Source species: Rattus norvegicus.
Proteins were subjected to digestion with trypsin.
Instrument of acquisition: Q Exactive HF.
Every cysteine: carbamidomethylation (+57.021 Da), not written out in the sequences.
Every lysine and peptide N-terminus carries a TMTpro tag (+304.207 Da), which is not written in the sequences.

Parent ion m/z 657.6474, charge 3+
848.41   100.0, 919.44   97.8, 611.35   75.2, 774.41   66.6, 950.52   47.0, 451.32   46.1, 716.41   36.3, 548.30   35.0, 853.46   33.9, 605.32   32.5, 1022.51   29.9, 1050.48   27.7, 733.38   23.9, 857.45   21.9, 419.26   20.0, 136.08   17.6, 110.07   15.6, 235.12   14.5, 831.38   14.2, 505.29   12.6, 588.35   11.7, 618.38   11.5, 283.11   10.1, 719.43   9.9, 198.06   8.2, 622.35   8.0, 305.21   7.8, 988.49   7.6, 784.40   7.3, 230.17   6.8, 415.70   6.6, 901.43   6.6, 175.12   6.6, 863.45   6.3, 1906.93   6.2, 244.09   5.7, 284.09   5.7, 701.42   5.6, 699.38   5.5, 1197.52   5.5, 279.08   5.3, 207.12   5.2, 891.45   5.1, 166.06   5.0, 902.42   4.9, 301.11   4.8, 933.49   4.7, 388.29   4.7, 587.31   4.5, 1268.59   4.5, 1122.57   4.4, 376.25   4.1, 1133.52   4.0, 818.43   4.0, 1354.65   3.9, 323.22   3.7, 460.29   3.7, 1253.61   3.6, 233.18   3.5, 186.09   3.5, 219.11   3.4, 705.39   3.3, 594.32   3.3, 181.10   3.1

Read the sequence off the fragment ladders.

The neutral mass of the precursor (m/z 657.6474, 3+) is 1969.920 Da.

y-ion ladder, read starting at the C-terminus, from H2O plus a proton (19.018):
y1 451.32: +432.30 = K(+304.21)
y2 611.35: +160.03 = C(+57.02)
y3 774.41: +163.06 = Y
Step from the final y ion to the whole peptide (MH+): 1196.52 = a gap, left open

b ladder, starting at 1.007 for a proton, read from the N-terminus:
b1 419.26: +418.25 = N with the terminal +304.21
b2 548.30: +129.04 = E
b3 605.32: +57.02 = G
b4 733.38: +128.06 = Q
b5 848.41: +115.03 = D
b6 919.44: +71.03 = A
b7 1050.48: +131.04 = M
b8 1197.52: +147.04 = M(+15.99)
Difference between MH+ less water and the last b ion: 755.40 = a gap, left open

The assignment is NEGQDAMM[+15.9949]YCK, and calculation gives its mass as 1969.919 Da.

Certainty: 98%
Peak assignments:
immonium Y: 136.08
internal GQ: 186.09
internal QD: 244.09
internal MM[+15.9949]: 279.08
internal GQD: 301.11
whole tag: 305.21
b1: 419.26
y1: 451.32
b2: 548.30
b3-18: 587.31
y2-17: 594.32
b3: 605.32
y2: 611.35
a4: 705.39
b4: 733.38
y3: 774.41
b5-17: 831.38
b5: 848.41
y4-64: 857.45
a6: 891.45
b6-18: 901.43
b6-17: 902.42
b6: 919.44
y5-64: 988.49
b7: 1050.48
b8-64: 1133.52
b8: 1197.52